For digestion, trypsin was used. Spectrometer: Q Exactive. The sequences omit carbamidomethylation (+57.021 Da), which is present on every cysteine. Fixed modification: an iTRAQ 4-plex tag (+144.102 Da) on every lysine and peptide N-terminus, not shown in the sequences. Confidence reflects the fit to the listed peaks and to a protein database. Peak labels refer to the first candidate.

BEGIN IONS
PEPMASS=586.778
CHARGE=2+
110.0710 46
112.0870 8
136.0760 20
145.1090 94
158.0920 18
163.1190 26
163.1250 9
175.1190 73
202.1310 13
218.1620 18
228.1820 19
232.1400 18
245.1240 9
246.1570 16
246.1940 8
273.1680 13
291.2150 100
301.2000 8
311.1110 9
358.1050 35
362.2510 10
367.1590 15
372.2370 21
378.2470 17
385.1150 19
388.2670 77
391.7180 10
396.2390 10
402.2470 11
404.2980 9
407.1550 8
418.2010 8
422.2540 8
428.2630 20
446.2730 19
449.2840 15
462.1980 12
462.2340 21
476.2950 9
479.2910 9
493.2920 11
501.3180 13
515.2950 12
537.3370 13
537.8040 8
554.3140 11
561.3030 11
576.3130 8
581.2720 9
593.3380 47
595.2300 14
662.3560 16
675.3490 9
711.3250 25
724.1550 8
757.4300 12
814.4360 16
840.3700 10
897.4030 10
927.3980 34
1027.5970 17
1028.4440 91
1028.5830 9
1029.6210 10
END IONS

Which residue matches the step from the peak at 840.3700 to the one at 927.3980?
The gap equals 87.0280 and corresponds to serine (S), which has a residue mass of 87.0320.

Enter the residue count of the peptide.
It has 8 residues.

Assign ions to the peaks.
145.1090	intact tag
175.1190	y1
927.3980	y7
711.3250	y5
462.2340	b3
136.0760	imm. Y
218.1620	a1
158.0920	y1-NH3
246.1570	b1
595.2300	y4-NH3
561.3030	b4
840.3700	y6
675.3490	b5
112.0870	imm. R-NH3

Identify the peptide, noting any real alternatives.
TSEVNCYR
How sure: confident, 99%